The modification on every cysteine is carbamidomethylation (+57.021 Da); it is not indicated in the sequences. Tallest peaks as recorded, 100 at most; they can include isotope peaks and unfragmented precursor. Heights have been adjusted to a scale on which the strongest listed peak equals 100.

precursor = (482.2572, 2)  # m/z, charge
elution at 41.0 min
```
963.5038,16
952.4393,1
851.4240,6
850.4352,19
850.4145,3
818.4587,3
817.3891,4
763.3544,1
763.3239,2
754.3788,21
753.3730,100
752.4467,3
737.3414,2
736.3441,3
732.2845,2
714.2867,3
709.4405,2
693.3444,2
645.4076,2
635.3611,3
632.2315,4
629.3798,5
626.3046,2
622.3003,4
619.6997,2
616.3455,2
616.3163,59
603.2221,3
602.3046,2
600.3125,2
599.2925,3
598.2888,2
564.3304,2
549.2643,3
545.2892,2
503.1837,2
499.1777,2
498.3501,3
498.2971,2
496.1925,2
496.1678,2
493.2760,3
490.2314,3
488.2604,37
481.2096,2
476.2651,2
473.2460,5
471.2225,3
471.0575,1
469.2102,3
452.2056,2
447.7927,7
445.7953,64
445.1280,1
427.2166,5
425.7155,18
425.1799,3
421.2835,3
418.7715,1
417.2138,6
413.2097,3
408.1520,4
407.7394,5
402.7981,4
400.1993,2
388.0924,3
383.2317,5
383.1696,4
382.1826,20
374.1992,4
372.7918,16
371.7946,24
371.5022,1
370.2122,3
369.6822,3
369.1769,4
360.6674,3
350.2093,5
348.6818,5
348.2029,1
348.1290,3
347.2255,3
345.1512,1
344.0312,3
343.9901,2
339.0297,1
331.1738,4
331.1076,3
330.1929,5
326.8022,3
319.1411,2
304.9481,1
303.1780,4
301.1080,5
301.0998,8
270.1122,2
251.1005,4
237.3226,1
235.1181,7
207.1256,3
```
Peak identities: internal PH-CO (207.1256) | internal PH (235.1181) | y2 (303.1780) | b3-H2O (330.1929) | b6²⁺ (331.1738) | b3 (348.2029) | y3-NH3 (400.1993) | y3 (417.2138) | y7²⁺ (425.7155) | y4-NH3 (471.2225) | precursor-H2O²⁺ (473.2460) | b4 (476.2651) | y4 (488.2604) | y5-NH3 (599.2925) | y5 (616.3163) | y6-NH3 (736.3441) | y6-NH3 isotope (737.3414) | y6 (753.3730) | y6 isotope (754.3788) | y7 (850.4352)
Putative peptide: IPHQANQR
Confidence: very high
Not ruled out: -
PTMs: none
Chemical formula: C40H66N16O12
Precursor mass error: -4.9 ppm
Bonds covered: 6 of 7
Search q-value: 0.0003
Protein match: Beta-ketoacyl-[acyl-carrier-protein] synthase III (fabH, Q9A8I4)
Protein positions: 247-254
Protein's organism: Caulobacter vibrioides
Peptide ends: one end was not made by the enzyme
Residues whose order the peaks leave open: Q7-R8

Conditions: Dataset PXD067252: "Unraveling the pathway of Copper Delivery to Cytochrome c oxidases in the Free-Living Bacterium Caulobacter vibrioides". The sample originates from Caulobacter vibrioides NA1000. Sample details: strain: NA1000; material: whole cells. Proteins were proteolysed with trypsin. Mass spectrometer used: timsTOF Pro.